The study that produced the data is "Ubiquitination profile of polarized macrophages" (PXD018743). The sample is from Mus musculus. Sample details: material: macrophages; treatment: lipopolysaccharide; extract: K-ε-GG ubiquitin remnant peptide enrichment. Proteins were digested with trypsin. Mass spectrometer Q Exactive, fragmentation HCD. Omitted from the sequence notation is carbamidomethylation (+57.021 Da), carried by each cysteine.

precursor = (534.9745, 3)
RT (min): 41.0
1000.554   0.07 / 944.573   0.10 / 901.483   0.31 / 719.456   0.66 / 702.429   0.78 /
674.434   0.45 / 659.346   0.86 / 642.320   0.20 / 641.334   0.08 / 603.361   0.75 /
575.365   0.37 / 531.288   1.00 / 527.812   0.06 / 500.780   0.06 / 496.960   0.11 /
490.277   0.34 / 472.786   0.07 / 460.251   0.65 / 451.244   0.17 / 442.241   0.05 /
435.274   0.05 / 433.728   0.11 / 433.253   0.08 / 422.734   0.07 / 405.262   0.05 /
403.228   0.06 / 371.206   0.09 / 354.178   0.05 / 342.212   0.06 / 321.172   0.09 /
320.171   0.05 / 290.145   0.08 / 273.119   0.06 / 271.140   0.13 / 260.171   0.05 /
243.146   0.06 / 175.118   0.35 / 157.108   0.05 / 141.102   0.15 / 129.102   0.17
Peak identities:
ion	m/z
y1	175.118
y2	290.145
y3	403.228
y4	460.251
y5	531.288
y6	659.346
y7	901.483
y7(2+)	451.244
y8	1000.554
y8(2+)	500.780
b2	320.171
b3	433.253
b4	490.277
b5	603.361
b6	702.429
b7	944.573
b7(2+)	472.786
y1-H2O	157.108
y2-NH3	273.119
y4-H2O	442.241
y6-H2O	641.334
y6-NH3	642.320
y6-H2O(2+)	321.172
b8-H2O(2+)	527.812
a3	405.262
a5	575.365
a6	674.434
VK[GG] internal	342.212
K[GG]Q internal	371.206
Best match: RYIGIVK[GG]QAGLDR - 0.99
Mods: a diglycine remnant of ubiquitin on K7
Monoisotopic mass: 1601.9002 Da
Error: +0.9 ppm
Intensity explained: 82%
Backbone bonds with an ion: 11 of 12
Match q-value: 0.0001
Species: Mus musculus
Precursor neutral mass: 1601.902 Da